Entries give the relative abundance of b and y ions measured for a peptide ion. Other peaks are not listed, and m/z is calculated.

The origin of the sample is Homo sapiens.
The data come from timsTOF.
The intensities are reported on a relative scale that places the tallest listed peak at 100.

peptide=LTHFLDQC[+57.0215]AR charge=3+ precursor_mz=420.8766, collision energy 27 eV
- 352.198 = 46 b3
- 364.192 = 36 b6^2+
- 406.187 = 49 y3
- 499.266 = 42 b4
- 534.245 = 100 y4
- 649.272 = 93 y5
- 727.377 = 26 b6
- 762.356 = 45 y6
- 855.436 = 11 b7
- 909.425 = 32 y7

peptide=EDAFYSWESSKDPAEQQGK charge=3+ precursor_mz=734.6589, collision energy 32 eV
- 245.077 = 42 b2
- 316.114 = 36 b3
- 379.196 = 50 y7^2+
- 460.251 = 12 y4
- 463.182 = 75 b4
- 587.789 = 46 y11^2+
- 589.294 = 43 y5
- 626.246 = 29 b5
- 652.310 = 62 y12^2+
- 660.331 = 32 y6
- 713.278 = 50 b6
- 745.350 = 57 y13^2+
- 757.384 = 45 y7
- 788.866 = 97 y14^2+
- 870.397 = 98 y15^2+
- 872.411 = 53 y8
- 943.931 = 50 y16^2+
- 979.450 = 100 y17^2+
- 1036.963 = 39 y18^2+
- 1174.570 = 14 y11
- 1303.612 = 21 y12

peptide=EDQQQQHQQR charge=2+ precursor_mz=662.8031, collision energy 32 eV
- 303.178 = 58 y2
- 373.135 = 46 b3
- 431.236 = 92 y3
- 501.194 = 88 b4
- 568.295 = 100 y4
- 629.253 = 43 b5
- 696.354 = 63 y5
- 757.311 = 55 b6
- 824.412 = 70 y6
- 894.370 = 54 b7
- 952.471 = 57 y7
- 1195.556 = 27 y9

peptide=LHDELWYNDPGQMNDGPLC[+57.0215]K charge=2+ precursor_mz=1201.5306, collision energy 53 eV
- 366.177 = 62 b3
- 495.220 = 100 b4
- 517.280 = 92 y4
- 574.302 = 69 y5
- 608.304 = 48 b5
- 794.383 = 55 b6
- 803.372 = 98 y7
- 1062.471 = 29 y9
- 1186.516 = 46 b9
- 1216.545 = 13 y11

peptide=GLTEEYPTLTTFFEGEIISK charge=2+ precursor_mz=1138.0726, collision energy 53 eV
- 401.203 = 100 b4
- 530.246 = 46 b5
- 589.356 = 51 y5
- 646.377 = 59 y6
- 693.309 = 48 b6
- 775.420 = 54 y7
- 922.488 = 48 y8
- 1004.494 = 42 b9
- 1170.604 = 33 y10
- 1271.652 = 53 y11
- 1485.784 = 10 y13

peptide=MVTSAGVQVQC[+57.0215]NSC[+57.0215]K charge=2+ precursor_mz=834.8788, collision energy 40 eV
- 231.116 = 46 b2
- 332.164 = 37 b3
- 394.175 = 100 y3
- 419.196 = 39 b4
- 490.233 = 79 b5
- 508.218 = 43 y4
- 547.254 = 49 b6
- 646.323 = 58 b7
- 668.249 = 65 y5
- 774.381 = 49 b8
- 796.308 = 85 y6
- 873.450 = 36 b9
- 895.376 = 78 y7
- 1023.435 = 72 y8
- 1179.525 = 62 y10